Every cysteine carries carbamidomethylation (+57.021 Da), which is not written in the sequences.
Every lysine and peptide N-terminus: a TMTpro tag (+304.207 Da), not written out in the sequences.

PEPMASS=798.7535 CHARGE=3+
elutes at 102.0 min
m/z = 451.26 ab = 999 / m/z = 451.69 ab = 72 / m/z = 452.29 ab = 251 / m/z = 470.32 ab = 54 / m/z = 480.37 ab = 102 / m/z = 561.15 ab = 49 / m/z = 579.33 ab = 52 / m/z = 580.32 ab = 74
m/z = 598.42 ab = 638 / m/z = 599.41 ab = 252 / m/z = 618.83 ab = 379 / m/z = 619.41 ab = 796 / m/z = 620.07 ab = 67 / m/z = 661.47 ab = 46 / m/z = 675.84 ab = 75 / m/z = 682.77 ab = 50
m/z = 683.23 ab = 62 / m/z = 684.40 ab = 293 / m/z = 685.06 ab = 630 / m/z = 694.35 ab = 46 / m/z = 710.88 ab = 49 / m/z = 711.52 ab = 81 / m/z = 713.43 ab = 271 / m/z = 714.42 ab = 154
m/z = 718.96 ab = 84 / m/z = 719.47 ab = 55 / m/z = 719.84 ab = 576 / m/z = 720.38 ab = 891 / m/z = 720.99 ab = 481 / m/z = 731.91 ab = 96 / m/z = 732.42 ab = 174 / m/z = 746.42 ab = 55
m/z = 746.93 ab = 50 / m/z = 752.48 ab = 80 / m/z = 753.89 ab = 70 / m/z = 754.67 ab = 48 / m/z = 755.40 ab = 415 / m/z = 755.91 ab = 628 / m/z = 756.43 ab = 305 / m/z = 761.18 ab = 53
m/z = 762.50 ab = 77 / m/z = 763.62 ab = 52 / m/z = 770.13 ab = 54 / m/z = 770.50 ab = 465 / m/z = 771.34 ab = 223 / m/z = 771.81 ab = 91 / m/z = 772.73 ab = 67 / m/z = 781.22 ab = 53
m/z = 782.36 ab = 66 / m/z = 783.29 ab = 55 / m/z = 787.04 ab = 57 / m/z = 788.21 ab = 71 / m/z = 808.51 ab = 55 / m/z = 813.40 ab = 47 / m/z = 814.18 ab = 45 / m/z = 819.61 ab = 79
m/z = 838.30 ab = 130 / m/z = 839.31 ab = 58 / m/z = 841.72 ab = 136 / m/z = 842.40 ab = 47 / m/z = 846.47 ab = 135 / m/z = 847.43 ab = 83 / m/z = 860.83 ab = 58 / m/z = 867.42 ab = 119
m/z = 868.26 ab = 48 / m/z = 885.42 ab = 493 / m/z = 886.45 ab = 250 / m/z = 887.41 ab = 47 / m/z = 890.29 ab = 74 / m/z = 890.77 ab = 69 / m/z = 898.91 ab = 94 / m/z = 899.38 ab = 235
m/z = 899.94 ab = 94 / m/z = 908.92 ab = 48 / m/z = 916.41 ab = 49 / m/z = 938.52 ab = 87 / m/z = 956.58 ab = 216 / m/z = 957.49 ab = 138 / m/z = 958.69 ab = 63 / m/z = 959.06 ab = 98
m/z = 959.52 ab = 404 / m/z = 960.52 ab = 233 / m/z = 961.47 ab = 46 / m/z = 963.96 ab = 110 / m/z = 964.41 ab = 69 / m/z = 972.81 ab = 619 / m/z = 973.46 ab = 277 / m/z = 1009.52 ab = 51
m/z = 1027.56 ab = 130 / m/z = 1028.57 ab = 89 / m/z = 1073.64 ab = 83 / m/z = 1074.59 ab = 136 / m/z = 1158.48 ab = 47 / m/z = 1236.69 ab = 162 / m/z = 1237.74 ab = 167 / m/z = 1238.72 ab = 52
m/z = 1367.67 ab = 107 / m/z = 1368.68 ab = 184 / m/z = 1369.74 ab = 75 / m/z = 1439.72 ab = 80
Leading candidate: LN(deam)LEAINYMAADGDFK, 90%
PTMs: deamidation on N2
Formula: C95[13C]14H170N20[15N]4O33S
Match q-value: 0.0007
From protein: Galectin-1 (LGALS1, P09382)
Location: 113-128
Assigned peaks: 451.26 (y1), 598.42 (y2), 599.41 (y2 13C), 618.83 (b8^2), 661.47 (y9^2), 684.40 (b9^2), 713.43 (y3), 714.42 (y3 13C), 719.84 (b10^2), 752.48 (y4-18), 755.40 (b11^2), 770.50 (y4), 771.34 (y4 13C), 841.72 (b13^2), 846.47 (b5), 847.43 (b5 13C), 867.42 (y5-18), 868.26 (y5-18 13C), 885.42 (y5), 886.45 (y5 13C), 899.38 (b14^2), 938.52 (y6-18), 956.58 (y6), 957.49 (y6 13C), 959.52 (b6), 960.52 (b6 13C), 972.81 (b15^2), 1009.52 (y7-18), 1027.56 (y7), 1028.57 (y7 13C), 1073.64 (b7), 1158.48 (y8), 1236.69 (b8), 1367.67 (b9)

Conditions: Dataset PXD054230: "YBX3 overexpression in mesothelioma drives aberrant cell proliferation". Sample: Homo sapiens. OOPS (AGPC phase partition) interfaces and inputs solubilised in RapiGest, reduced, alkylated, trypsin digested, TMTpro labelled, high-pH reverse-phase fractionated; nano-LC C18 on Orbitrap Eclipse, DDA with TMT MS2/MS3. Experimental condition: material: cultured cells; mixed conditions: mesothelioma patient-derived cell lines 7T, 8T, 13T and healthy primary control cells. Proteolysis was carried out with trypsin. Acquired with CID fragmentation. Fragment masses are of low resolution, good to about 0.5 m/z.